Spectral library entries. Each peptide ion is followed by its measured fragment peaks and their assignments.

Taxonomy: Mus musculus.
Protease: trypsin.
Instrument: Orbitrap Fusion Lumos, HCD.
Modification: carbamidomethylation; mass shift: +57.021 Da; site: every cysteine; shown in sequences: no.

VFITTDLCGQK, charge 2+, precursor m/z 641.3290
110.072 = 33%
112.745 = 7%
120.081 = 100% F immonium
129.102 = 65% y1-H2O
136.076 = 33%
142.122 = 8%
147.113 = 16% y1
187.144 = 16% int(IT-CO)
215.139 = 9% int(IT)
219.149 = 84% a2
233.167 = 9%
247.144 = 89% b2
315.209 = 7%
406.222 = 9%
492.216 = 8% y4
505.817 = 8%
721.840 = 8%
764.441 = 7%
764.569 = 16%
780.860 = 8%
821.380 = 17% y7
922.423 = 78% y8
1035.505 = 34% y9
Confidence in the match: 99%

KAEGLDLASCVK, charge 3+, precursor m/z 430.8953
101.071 = 3%
102.055 = 8% E immonium
110.071 = 33%
120.081 = 15%
129.102 = 40% y1-H2O
130.086 = 7% y1-NH3
131.119 = 2%
133.042 = 2% C(cam) immonium
136.076 = 10%
143.118 = 4%
145.097 = 10%
147.113 = 14% y1
149.045 = 15%
155.081 = 2%
157.133 = 3%
158.092 = 3%
159.077 = 2%
167.055 = 24%
168.056 = 4%
171.113 = 2%
173.092 = 9%
173.128 = 3%
175.119 = 21%
183.113 = 4% b2-NH3
185.129 = 3%
187.144 = 10%
195.114 = 2%
196.063 = 3%
197.128 = 3%
199.106 = 2%
199.180 = 4%
200.140 = 3% b2
201.087 = 2%
201.123 = 13%
208.953 = 20%
210.949 = 4%
215.138 = 3%
222.655 = 2%
225.042 = 2%
225.123 = 2%
235.107 = 2%
242.149 = 7%
244.165 = 7%
246.181 = 6% y2
248.070 = 8%
256.128 = 7%
258.108 = 2%
268.166 = 3%
285.632 = 2%
288.203 = 12%
296.196 = 2%
298.674 = 3%
299.173 = 3%
301.095 = 4%
301.125 = 2%
305.133 = 2%
319.108 = 6%
320.919 = 2%
327.165 = 3%
329.181 = 3% b3
341.018 = 7%
342.018 = 8%
344.976 = 15%
359.028 = 84%
360.028 = 100%
360.155 = 3%
361.026 = 66%
386.203 = 4% b4
387.620 = 2%
397.240 = 3%
406.211 = 3% y3
415.036 = 6%
421.237 = 2%
429.087 = 4%
429.239 = 3%
436.225 = 2%
444.294 = 19%
451.253 = 2%
458.218 = 6%
483.246 = 3%
486.213 = 2%
493.244 = 26% y4
499.287 = 11% b5
501.256 = 3%
502.770 = 2%
518.306 = 4%
546.267 = 3% y10^2
555.329 = 3%
564.282 = 29% y5
572.349 = 19%
600.382 = 4%
601.367 = 2%
614.314 = 31% b6
635.307 = 2%
665.369 = 4%
685.432 = 11%
727.396 = 7% b7
730.380 = 2%
764.365 = 3%
764.485 = 3%
Confidence in the match: 99%

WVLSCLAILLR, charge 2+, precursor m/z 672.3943
101.071 = 2%
102.055 = 2%
105.063 = 1%
115.087 = 3%
117.619 = 2%
117.628 = 3%
117.732 = 1%
117.739 = 2%
120.081 = 6%
127.086 = 3%
129.102 = 3%
130.065 = 14%
130.086 = 2%
132.081 = 7%
133.043 = 4% C(cam) immonium
136.076 = 15%
147.113 = 2%
159.091 = 27% W immonium
162.092 = 1%
170.060 = 9%
173.128 = 7% int(LS-CO)
175.119 = 16% y1
181.096 = 1%
183.149 = 3%
184.112 = 2%
185.129 = 1% int(LA)
185.165 = 3% int(VL-CO)
186.128 = 15%
187.086 = 9%
187.107 = 3%
187.144 = 4%
196.112 = 1%
198.127 = 4%
199.180 = 4% int(IL-CO)
201.123 = 7% int(LS)
211.145 = 1%
213.138 = 13%
213.158 = 1% int(VL)
215.102 = 1%
215.139 = 3%
227.174 = 1% int(IL)
241.133 = 36%
241.157 = 1%
248.069 = 1% int(SC)
251.176 = 3%
258.160 = 100% a2
259.140 = 1%
269.129 = 8%
270.143 = 1%
271.176 = 1% y2-NH3
286.104 = 1%
286.154 = 44% b2
288.203 = 5% y2
292.129 = 1%
298.177 = 2%
343.144 = 4% int(LSC-H2O)
345.156 = 1% int(CLA)
354.216 = 4%
361.025 = 2%
361.152 = 3% int(LSC)
399.238 = 4% b3
401.286 = 8% y3
422.180 = 1%
432.191 = 2% int(SCLA)
490.227 = 1%
499.297 = 2%
514.371 = 9% y4
545.273 = 3%
585.408 = 19% y5
622.294 = 1%
658.363 = 2%
664.381 = 1%
698.492 = 14% y6
738.391 = 1%
764.754 = 1%
781.406 = 1%
858.520 = 18% y7
869.460 = 1%
945.553 = 46% y8
947.548 = 4%
948.495 = 1%
1040.617 = 3%
1058.637 = 89% y9
1058.845 = 2%
1068.624 = 1%
1095.153 = 1%
1157.708 = 13% y10
1212.698 = 1%
Confidence in the match: 99%